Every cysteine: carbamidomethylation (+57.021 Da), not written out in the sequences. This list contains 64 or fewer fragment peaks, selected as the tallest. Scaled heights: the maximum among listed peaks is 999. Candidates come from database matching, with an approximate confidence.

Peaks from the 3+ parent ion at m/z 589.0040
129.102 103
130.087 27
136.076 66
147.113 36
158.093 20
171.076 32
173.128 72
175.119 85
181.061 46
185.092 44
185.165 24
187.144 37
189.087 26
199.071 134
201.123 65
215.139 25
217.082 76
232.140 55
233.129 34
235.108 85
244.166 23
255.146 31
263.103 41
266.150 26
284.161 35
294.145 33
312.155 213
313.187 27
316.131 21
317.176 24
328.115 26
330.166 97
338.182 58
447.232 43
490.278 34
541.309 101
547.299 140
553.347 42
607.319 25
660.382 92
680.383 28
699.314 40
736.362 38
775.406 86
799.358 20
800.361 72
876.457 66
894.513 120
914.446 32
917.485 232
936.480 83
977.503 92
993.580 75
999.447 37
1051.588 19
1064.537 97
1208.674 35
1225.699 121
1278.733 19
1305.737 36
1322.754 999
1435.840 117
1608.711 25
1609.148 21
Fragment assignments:
175.119,y1+ +R
541.309,y5+
1225.699,y11+
1322.754,y12+ +P
1435.840,y13+ +L
217.082,b2+ +ES
330.166,b3+ +L
158.093,y1-NH3+
255.146,y2-NH3+
680.383,y6-NH3+
894.513,y8-NH3+
993.580,y9-NH3+
1208.674,y11-NH3+
1305.737,y12-NH3+
199.071,b2-H2O+
312.155,b3-H2O+
189.087,a2+
185.092,int(PS)
187.144,int(TL-CO)
215.139,int(TL)
Possible identities:
1. ESLLPSQVTLRPTAPR (90%)
Mass error: +0.4 ppm
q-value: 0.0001
Likely also present: ISTTDLGPAFR (2+), giving b2+ 201.123, y4+ 490.278, y5+ 547.299, y6+ 660.382, y7+ 775.406, y8+ 876.457, y9+ 977.503, y10+ 1064.537

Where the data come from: Species: Schistosoma mansoni. Experimental condition: material: esophageal fragment; time: adult, 45 days after mouse infection. The proteins underwent trypsin digestion.